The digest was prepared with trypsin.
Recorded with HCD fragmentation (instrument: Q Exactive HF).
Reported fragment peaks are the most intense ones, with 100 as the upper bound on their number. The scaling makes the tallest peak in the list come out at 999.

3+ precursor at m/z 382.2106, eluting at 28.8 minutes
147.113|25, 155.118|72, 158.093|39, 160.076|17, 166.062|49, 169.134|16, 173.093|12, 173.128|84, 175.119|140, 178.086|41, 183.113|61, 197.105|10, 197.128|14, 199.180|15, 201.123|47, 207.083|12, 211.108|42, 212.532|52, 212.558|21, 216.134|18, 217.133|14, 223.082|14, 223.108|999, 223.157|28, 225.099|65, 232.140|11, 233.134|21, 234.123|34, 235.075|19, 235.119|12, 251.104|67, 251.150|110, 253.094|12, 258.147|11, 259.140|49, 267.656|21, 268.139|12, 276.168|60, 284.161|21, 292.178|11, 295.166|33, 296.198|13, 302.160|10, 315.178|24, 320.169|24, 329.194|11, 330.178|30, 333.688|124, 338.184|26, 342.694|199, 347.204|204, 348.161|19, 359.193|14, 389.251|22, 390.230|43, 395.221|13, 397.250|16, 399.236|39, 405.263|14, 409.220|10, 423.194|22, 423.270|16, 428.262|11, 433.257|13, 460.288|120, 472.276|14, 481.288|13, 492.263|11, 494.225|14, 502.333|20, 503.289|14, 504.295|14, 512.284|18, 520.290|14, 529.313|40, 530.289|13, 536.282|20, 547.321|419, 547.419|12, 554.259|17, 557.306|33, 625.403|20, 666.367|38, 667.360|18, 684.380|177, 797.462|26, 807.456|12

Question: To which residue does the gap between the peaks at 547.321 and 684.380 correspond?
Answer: The difference is 137.059, which corresponds to histidine (H), residue mass 137.059.

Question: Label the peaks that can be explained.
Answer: 175.119: y_1 +R, 276.168: y_2 +T, 347.204: y_3 +A, 460.288: y_4 +I, 547.321: y_5 +S, 684.380: y_6 +H, 342.694: y_6²⁺, 797.462: y_7 +I, 399.236: y_7²⁺, 235.075: b_2 +M[+15.9949]S, 348.161: b_3 +L, 158.093: y_1-NH3, 259.140: y_2-NH3, 329.194: y_3-H2O, 330.178: y_3-NH3, 529.313: y_5-H2O, 530.289: y_5-NH3, 666.367: y_6-H2O, 667.360: y_6-NH3, 333.688: y_6-H2O²⁺, 390.230: y_7-H2O²⁺, 284.161: b_3-CH4SO, 207.083: a_2, 173.093: internal AT, 173.128: internal SL-CO, 183.113: internal SL-H2O, 197.105: internal HS-CO, 201.123: internal SL, 223.157: internal IH-CO, 225.099: internal HS, 251.150: internal IH, 338.184: internal IHS, 409.220: internal HSIA

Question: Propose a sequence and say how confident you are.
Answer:
* M[+15.9949]SLIHSIATR 0.99

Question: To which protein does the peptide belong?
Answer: Mediator of RNA polymerase II transcription subunit 23 (MED23, Q9ULK4), residues 537 to 546.

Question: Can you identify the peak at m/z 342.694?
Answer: The peak at m/z 342.694 belongs to y_6²⁺, i.e. the last 6 residues (HSIATR), charge 2+.

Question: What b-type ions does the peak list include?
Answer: b2 and b3.

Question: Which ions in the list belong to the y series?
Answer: y1, y2, y3, y4, y5, y6 and y7.